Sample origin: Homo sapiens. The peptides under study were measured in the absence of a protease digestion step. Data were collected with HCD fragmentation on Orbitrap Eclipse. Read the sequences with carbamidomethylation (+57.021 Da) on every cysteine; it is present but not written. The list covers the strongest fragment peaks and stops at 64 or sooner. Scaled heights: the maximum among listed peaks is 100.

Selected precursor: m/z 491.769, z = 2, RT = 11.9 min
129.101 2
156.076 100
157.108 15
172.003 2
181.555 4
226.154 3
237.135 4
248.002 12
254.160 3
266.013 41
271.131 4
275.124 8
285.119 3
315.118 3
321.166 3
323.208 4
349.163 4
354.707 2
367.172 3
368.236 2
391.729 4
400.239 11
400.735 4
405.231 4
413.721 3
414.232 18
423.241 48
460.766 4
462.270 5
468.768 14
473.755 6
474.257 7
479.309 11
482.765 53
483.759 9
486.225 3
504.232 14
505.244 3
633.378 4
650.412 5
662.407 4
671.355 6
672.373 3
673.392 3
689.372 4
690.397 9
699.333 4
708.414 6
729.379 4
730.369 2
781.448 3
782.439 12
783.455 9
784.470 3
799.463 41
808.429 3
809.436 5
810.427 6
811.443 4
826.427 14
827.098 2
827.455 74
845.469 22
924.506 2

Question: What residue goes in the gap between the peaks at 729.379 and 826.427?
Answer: The spacing comes out at 97.048. That corresponds to proline (P), residue mass 97.053.

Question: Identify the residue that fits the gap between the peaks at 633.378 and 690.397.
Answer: Gap of 57.019 observed, consistent with residue mass 57.021 for glycine (G).

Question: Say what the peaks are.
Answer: y1 +H 156.08, y5 504.23, y7 +PK 729.38, y8 +P 826.43, y8++ 413.72, b2 +RP 254.16, b4 +PK 479.31, b6 +PG 633.38, b7 +G 690.40, b8 +H 827.46, b8++ 414.23, y2-H2O 275.12, b2-NH3 237.14, b8-H2O 809.44, b8-NH3 810.43, b8-H2O++ 405.23, a7 662.41, a8 799.46, p-H2O++ 482.77, int(PK) 226.15, int(PPK) 323.21, int(PGGH) 349.16

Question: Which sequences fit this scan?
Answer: RPPKPGGHH (99%)